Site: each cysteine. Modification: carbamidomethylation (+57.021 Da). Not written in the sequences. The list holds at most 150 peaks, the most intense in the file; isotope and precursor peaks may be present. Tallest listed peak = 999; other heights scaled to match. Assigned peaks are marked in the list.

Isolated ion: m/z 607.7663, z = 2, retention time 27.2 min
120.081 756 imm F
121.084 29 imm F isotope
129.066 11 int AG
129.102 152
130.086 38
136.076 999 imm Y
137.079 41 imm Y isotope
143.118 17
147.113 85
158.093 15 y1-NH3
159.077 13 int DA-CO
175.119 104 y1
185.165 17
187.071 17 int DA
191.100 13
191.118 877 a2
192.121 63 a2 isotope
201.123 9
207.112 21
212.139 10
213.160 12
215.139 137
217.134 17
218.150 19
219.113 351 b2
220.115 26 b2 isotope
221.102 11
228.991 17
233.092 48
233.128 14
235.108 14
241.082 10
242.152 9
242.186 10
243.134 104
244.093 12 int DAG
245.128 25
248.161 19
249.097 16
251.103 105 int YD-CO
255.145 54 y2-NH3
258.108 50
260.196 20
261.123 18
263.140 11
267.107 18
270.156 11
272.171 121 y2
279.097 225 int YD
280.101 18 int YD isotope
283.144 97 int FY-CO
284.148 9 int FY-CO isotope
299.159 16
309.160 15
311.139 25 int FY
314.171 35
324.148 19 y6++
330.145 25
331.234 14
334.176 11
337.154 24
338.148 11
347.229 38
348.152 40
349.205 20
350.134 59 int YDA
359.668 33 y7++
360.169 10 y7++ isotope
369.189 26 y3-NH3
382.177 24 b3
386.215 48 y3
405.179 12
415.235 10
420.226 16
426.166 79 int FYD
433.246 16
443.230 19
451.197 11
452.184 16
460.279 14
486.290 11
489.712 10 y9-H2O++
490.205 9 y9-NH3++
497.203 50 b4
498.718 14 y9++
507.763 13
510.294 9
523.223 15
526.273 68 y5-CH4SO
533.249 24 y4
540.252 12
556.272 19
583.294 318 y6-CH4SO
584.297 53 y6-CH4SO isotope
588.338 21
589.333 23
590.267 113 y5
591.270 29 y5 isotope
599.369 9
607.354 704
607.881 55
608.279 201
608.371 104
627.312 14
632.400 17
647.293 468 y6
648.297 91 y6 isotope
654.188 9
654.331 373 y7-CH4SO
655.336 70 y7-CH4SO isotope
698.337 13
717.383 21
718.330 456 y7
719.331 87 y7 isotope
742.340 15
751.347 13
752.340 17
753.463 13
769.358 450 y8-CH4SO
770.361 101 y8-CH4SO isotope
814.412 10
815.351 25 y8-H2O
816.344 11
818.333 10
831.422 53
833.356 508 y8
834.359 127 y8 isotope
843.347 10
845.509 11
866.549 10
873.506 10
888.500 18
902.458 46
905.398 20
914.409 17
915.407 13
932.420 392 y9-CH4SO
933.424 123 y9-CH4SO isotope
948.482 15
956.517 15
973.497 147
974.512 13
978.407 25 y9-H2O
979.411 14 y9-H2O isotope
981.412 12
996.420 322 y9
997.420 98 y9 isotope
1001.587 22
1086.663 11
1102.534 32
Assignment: AFYDAGGM[Oxidation]NPR - 99%
Modified residues: oxidation on M8; Chemical formula: C52H75N15O17S; Precursor error: -0.5 ppm; Intensity explained: 73%; Bond coverage: 9 of 10; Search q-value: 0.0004; Residues whose order the peaks leave open: A1-F2

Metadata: Experimental condition: organism: Metallosphaera javensis and Candidatus Micrarchaeota ARM-1; material: whole cells; treatment: co-culture with symbiont ARM-1. Proteolytic enzyme: trypsin. Instrument: Orbitrap Exploris 480; fragmentation: HCD.